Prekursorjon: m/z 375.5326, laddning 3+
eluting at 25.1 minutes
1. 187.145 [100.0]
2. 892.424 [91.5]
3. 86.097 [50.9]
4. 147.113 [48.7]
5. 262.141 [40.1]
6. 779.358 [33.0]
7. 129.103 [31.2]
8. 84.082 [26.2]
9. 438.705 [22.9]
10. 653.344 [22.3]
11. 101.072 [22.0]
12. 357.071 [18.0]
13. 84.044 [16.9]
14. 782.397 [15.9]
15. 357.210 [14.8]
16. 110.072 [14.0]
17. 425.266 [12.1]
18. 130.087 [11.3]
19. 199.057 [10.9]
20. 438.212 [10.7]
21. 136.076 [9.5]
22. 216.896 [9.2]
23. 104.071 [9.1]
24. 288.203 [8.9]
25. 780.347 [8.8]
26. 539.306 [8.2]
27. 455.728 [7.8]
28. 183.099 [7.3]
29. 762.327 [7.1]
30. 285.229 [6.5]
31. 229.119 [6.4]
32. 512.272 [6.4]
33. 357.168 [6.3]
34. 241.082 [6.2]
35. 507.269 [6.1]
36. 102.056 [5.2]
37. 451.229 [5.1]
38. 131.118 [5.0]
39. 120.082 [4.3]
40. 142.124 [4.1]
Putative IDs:
* TLQENNHRL (very high)
Modified residues: none
Theoretical neutral mass: 1123.5734 Da
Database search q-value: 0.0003
From protein: Thyroid receptor-interacting protein 11 (TRIP11, Q15643)
Location: 1365-1373
Neutral mass: 1123.576 Da
Residues the ladder does not order: R8-L9
Fragment assignments: 84.044 = immonium E-H2O, 86.097 = immonium L/I, 101.072 = immonium Q, 102.056 = immonium E, 110.072 = immonium H, 187.145 = a2+, 288.203 = y2+, 425.266 = y3+, 455.728 = y7++, 512.272 = y8++, 539.306 = y4+, 653.344 = y5+, 782.397 = y6+

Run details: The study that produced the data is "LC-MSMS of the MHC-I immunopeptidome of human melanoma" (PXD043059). In terms of species, the sample is from Homo sapiens. Experimental condition: extract: MHC class I immunoprecipitated peptides. The experiment did not involve protease digestion of the sample. Spectra were acquired on orbitrap.